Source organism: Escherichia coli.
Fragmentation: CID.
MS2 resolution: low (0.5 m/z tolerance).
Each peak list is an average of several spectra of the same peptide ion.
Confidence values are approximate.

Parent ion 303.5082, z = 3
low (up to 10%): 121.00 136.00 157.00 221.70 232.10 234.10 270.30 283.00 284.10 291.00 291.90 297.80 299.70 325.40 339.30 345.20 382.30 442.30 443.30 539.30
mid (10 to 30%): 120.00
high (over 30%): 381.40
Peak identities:
mz,ion
232.10,y2 +GR
442.30,y4 +PL
221.70,y4++
299.70,y5++ +R
381.40,y6++ +Y
297.80,prec-H2O+++
120.00,Imm-F
443.30,y4 iso1
Candidate: FYRPLGR
Est. probability: 0.99
Elemental formula: C43H65N13O9
Theoretical neutral mass: 907.5028 Da
Explained intensity: 78%
Order taken from the database: P4-L5, G6-R7